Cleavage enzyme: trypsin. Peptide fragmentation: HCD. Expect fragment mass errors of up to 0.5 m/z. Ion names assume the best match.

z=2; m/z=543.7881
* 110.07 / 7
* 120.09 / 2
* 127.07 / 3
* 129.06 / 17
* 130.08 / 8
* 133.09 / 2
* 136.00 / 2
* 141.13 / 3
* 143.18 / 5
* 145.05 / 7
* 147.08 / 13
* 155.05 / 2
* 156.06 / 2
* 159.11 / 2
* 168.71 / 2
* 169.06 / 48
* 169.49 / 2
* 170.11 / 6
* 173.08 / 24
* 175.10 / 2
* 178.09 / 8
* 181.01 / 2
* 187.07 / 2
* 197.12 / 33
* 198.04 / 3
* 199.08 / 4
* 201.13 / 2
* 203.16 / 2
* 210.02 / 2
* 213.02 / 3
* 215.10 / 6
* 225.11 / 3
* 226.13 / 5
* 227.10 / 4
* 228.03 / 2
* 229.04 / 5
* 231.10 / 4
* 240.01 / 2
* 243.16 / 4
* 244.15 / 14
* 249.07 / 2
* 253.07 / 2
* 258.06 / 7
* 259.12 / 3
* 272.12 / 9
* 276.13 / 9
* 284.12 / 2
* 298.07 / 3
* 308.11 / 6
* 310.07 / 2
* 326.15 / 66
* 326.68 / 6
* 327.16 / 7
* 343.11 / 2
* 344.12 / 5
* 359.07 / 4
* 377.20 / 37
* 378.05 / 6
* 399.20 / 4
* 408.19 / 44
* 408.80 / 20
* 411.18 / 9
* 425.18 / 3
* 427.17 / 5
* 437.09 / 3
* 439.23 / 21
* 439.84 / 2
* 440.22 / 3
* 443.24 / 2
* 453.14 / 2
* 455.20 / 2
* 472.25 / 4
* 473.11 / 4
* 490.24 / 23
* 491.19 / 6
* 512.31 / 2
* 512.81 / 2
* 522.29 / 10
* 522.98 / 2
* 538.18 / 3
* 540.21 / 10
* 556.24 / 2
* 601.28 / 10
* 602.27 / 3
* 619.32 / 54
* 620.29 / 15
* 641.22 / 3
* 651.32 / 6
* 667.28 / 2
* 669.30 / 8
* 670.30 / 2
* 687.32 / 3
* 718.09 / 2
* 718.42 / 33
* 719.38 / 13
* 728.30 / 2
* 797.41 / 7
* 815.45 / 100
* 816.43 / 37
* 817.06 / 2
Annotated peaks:
mz,ion
147.08,y(1) +K
276.13,y(2) +E
377.20,y(3) +T
490.24,y(4) +I
619.32,y(5) +E
718.42,y(6) +V
815.45,y(7) +P
408.19,y(7)²⁺
173.08,b(2) +DG
272.12,b(3) +V
129.06,y(1)-H2O
472.25,y(4)-H2O
601.28,y(5)-H2O
797.41,y(7)-H2O
155.05,b(2)-H2O
145.05,a(2)
244.15,a(3)
378.05,y(3) isotope
491.19,y(4) isotope
620.29,y(5) isotope
719.38,y(6) isotope
816.43,y(7) isotope
Suggested sequence: DGVPVEITEK
Match probability: 0.99
Chemical formula: C47H79N11O18
Monoisotopic mass: 1085.5605 Da
Precursor error: +1.1 ppm
Explained intensity: 51%
Bond coverage: 8 of 9
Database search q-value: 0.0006
Neutral mass: 1085.562 Da
Peptide ends: one end was not made by the enzyme
Order taken from the database: D1-G2